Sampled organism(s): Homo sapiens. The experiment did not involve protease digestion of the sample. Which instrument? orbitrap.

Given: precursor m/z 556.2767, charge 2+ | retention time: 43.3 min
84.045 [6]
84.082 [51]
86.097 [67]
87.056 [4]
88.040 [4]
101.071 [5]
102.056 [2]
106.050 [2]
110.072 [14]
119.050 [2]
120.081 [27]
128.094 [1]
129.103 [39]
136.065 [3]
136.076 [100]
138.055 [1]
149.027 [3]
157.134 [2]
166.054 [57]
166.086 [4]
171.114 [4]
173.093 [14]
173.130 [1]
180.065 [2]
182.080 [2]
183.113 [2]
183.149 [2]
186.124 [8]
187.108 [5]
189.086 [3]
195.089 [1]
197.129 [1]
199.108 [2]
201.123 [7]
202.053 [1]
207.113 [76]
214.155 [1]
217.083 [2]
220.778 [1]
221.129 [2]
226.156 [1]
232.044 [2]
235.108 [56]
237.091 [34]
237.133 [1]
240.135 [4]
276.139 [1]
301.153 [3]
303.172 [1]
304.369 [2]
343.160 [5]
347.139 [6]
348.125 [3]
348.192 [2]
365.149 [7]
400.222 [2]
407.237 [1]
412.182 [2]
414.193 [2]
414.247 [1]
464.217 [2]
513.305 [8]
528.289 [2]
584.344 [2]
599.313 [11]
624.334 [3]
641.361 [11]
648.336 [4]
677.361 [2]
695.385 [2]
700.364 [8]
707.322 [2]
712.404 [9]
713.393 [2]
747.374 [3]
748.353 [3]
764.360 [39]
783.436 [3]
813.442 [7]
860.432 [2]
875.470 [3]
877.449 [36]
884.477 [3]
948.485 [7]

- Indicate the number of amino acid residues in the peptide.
  10 amino acid residues.

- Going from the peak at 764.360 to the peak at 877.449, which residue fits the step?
  It works out to 113.089, which fits leucine or isoleucine (L/I) (residue mass 113.084).

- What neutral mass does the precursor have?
  1110.539 Da. Working: subtract the proton mass 1.00728 from the m/z, then multiply by 2.

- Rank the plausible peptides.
  YAIGKDVQAM[+15.9949] - 99%

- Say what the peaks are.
  84.045 immonium Q-NH3, 84.082 immonium K-NH3, 86.097 immonium L/I, 88.040 immonium D, 101.071 immonium Q, 102.056 y1-CH4SO, 136.076 immonium Y, 166.054 y1, 171.114 internal IG, 173.093 y2-CH4SO, 186.124 internal GK, 207.113 a2, 235.108 b2, 237.091 y2, 301.153 y3-CH4SO, 343.160 internal DVQ, 347.139 y3-H2O, 348.125 y3-NH3, 348.192 b3, 365.149 y3, 400.222 y4-CH4SO, 464.217 y4, 648.336 b6, 700.364 y7-CH4SO, 764.360 y7, 813.442 y8-CH4SO, 875.470 b8, 877.449 y8, 948.485 y9

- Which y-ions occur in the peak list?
  y1, y2, y3, y4, y7, y8 and y9.

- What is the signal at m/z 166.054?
  For m/z 166.054, the assignment is y1: the last residue (M), charge 1+.